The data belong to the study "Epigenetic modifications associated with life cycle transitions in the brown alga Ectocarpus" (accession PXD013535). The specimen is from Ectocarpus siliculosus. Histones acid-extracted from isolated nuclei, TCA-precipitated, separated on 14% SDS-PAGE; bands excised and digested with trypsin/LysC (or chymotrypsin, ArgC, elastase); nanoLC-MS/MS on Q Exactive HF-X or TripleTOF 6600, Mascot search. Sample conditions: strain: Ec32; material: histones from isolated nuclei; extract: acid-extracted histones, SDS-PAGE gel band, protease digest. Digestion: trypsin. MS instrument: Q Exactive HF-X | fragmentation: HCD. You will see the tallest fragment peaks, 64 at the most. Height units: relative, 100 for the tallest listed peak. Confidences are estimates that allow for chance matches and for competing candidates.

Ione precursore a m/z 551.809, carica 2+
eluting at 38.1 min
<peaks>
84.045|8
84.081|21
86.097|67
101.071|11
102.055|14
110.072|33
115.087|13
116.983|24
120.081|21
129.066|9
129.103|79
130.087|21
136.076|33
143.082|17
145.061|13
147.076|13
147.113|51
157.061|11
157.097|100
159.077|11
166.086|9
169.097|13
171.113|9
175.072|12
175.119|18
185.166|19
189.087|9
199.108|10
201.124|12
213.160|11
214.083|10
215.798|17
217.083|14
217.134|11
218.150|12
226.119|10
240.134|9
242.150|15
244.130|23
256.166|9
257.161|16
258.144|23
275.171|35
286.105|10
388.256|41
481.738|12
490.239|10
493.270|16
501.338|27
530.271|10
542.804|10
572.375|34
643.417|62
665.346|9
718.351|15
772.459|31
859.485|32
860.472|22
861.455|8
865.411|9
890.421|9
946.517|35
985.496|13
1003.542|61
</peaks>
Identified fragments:
84.045	imm(E-H2O)
84.081	imm(K-NH3)
86.097	imm(L/I)
101.071	imm(Q)
102.055	imm(E)
115.087	internal AA-CO
129.103	a2+
130.087	y1-NH3+
143.082	internal AA
145.061	internal GS
147.076	internal SS-CO
147.113	y1+
157.061	internal SS-H2O
157.097	b2+
175.072	internal SS
189.087	internal SE-CO
217.083	internal SE
226.119	b3-H2O+
242.150	internal LQ
244.130	b3+
256.166	internal AAL
257.161	y2-H2O+
258.144	y2-NH3+
275.171	y2+
388.256	y3+
493.270	y10-H2O++
501.338	y4+
542.804	precursor-H2O++
572.375	y5+
643.417	y6+
772.459	y7+
859.485	y8+
946.517	y9+
1003.542	y10+
Candidates:
1) VGSSEAALLQK [99%]
Mods: none; Elemental formula: C47H83N13O17; Monoisotopic mass: 1101.6030 Da; Matched intensity: 70%; Backbone bonds with an ion: 10 of 10; Taxon: Ectocarpus siliculosus; Neutral mass: 1101.603 Da; Order not shown by the fragments: none